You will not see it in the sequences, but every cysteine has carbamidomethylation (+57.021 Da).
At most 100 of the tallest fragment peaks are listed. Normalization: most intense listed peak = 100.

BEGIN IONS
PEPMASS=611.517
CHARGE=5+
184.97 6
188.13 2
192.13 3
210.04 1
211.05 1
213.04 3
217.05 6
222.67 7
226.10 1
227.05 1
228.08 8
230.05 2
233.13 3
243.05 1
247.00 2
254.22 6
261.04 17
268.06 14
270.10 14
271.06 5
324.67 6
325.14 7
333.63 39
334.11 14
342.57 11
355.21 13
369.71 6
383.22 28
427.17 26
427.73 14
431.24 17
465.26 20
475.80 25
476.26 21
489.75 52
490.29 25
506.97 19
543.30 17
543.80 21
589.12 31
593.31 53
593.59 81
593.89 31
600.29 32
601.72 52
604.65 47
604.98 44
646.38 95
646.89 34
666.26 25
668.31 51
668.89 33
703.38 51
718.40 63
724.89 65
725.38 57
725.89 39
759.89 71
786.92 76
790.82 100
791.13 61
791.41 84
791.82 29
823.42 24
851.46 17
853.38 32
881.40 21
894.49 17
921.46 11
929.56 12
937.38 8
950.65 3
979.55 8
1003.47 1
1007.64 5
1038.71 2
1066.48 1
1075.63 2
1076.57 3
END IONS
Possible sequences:
- QTGHEMPSSKPILEINPQHPMLAQIEK (confidence 90%)
Calculated monoisotopic mass: 3052.5474 Da
Backbone bonds with an ion: 6 of 26
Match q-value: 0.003
Protein's organism: Acidithiobacillus caldus
Observed mass: 3052.549 Da
Order taken from the database: Q1-T2, G3-M6, P7-I12, L13-E14, I15-N16, P17-H19, P20-K27
Peaks accounted for: y21^3 (790.82) | y11^2 (646.38) | y13^2 (759.89) | b6-H2O (666.26) | y15^2 (881.40) | y8^2 (465.26) | b8-NH3 (851.46) | b3-NH3 (270.10) | y8 (929.56) | b6^2 (342.57) | b2 (230.05)

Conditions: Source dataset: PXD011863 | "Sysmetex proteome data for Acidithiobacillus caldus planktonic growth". Source species: Acidithiobacillus caldus. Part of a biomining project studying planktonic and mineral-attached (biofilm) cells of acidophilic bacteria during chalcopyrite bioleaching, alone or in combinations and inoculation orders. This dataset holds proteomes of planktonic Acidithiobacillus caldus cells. Experimental condition: material: planktonic cells. Protein digestion was performed with trypsin. Spectra from LTQ Orbitrap Elite. Fragment tolerance: 0.5 m/z.